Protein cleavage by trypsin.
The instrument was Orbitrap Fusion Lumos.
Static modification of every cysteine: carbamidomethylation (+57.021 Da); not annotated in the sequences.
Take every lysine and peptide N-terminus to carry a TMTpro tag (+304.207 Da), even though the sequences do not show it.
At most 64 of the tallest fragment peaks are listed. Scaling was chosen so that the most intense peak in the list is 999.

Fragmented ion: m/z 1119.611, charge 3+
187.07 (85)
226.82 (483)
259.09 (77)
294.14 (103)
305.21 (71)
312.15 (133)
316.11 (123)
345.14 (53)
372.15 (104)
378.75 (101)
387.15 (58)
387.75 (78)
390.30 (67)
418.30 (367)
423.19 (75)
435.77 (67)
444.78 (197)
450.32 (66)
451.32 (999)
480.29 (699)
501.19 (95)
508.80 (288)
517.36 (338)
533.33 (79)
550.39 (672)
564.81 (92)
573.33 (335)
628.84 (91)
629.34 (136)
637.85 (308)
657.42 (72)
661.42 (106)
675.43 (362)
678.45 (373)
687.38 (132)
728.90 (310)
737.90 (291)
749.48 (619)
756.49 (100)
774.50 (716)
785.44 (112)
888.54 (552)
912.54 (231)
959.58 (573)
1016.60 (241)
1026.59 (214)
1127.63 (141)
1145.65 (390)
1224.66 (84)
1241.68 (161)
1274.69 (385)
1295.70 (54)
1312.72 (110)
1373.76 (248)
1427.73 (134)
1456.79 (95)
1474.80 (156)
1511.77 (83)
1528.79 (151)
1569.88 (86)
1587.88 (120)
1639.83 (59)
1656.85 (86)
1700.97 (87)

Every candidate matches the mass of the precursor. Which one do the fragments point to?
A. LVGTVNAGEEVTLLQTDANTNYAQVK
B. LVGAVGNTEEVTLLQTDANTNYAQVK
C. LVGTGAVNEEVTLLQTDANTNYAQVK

A: LVGTVNAGEEVTLLQTDANTNYAQVK. The number of matched b and y ions is 25 for A, 21 for B and 22 for C.

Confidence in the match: firm, 99%
Peaks accounted for:
m/z 451.32: y1
m/z 774.50: b5
m/z 550.39: y2
m/z 749.48: y4
m/z 959.58: b7
m/z 888.54: b6
m/z 1145.65: b9
m/z 1274.69: b10
m/z 678.45: y3
m/z 418.30: b1
m/z 675.43: b4
m/z 517.36: b2
m/z 1373.76: b11
m/z 1016.60: b8
m/z 912.54: y5
m/z 1026.59: y6
m/z 1241.68: y8
m/z 1474.80: b12
m/z 1528.79: y11
m/z 1127.63: y7
m/z 1427.73: y10
m/z 316.11: int. GEE
m/z 1587.88: b13
m/z 1312.72: y9
m/z 661.42: y3-NH3
m/z 372.15: int. NAGE
m/z 756.49: b5-H2O
m/z 1456.79: b12-H2O
m/z 1700.97: b14
m/z 1569.88: b13-H2O
m/z 1656.85: y12
m/z 187.07: int. GE
m/z 1224.66: y8-NH3
m/z 1511.77: y11-NH3
m/z 259.09: int. EE
m/z 657.42: b4-H2O
m/z 305.21: whole tag
m/z 390.30: a1
m/z 1639.83: y12-NH3
m/z 387.15: int. AGEE
m/z 1295.70: y9-NH3
m/z 345.14: int. QTD